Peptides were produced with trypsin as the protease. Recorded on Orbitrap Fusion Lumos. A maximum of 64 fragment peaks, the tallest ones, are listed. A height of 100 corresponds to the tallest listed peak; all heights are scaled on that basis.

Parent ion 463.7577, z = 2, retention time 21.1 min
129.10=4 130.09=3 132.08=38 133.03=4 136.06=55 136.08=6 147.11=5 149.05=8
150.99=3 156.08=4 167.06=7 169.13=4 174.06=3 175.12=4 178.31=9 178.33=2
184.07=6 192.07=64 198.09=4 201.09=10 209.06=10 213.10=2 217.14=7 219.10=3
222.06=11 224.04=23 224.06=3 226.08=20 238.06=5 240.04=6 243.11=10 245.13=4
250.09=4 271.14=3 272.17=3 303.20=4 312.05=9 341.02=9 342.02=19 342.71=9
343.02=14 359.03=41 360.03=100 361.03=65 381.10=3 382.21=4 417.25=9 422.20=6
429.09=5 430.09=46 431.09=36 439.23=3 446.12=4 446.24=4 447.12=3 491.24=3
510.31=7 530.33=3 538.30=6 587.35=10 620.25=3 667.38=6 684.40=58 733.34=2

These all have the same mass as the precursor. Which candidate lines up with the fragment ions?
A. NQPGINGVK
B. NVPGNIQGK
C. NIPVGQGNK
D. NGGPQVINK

The answer is A. Matching b and y ions: 8 for A, 1 for B, 2 for C and 1 for D.

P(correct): 0.99
Fragment assignments:
| m/z | ion |
|---|---|
| 129.10 | y1-H2O+ |
| 130.09 | y1-NH3+ |
| 147.11 | y1+ |
| 226.08 | b2-NH3+ |
| 243.11 | b2+ |
| 303.20 | y3+ |
| 342.71 | y7++ |
| 417.25 | y4+ |
| 530.33 | y5+ |
| 587.35 | y6+ |
| 667.38 | y7-NH3+ |
| 684.40 | y7+ |